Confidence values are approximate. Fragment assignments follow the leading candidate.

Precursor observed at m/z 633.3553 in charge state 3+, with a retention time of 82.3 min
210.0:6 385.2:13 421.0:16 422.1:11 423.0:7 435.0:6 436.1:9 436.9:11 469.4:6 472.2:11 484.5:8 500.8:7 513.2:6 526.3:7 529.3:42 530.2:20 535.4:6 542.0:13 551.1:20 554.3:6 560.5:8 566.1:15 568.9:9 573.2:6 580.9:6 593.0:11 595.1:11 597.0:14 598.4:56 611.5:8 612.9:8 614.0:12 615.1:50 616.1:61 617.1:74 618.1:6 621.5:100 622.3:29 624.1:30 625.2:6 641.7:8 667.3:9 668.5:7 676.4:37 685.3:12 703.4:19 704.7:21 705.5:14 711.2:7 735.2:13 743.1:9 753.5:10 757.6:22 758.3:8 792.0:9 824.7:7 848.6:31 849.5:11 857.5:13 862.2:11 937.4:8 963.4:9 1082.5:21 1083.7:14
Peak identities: 385.2: y3+ | 472.2: y4+ | 529.3: y5+ | 703.4: y7+ | 573.2: y11++ | 857.5: y17++ | 753.5: b8+ | 1082.5: b11+ | 542.0: b11++ | 598.4: b12++ | 757.6: b16++ | 848.6: y17-H2O++ | 622.3: b7-H2O+ | 676.4: b14-H2O++ | 685.3: y7-H2O+ or b14++ | 530.2: y5+ M+1 | 1083.7: b11+ M+1
Interpretation: LALGTLALEEALSSGSPIR (prob. 0.99)
Elemental formula: C83H144N22O28
Calculated monoisotopic mass: 1897.0520 Da
Mass error: -4.2 ppm
Backbone bonds with an ion: 7 of 18
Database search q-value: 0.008
Precursor neutral mass: 1897.044 Da
Residues whose order the peaks leave open: L1-A2, L3-L8, E9-A11, P17-R19

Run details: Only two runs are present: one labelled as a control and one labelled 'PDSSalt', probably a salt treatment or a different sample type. Protease used: trypsin. Ions fragmented via CID. Fragment tolerance: 0.5 m/z.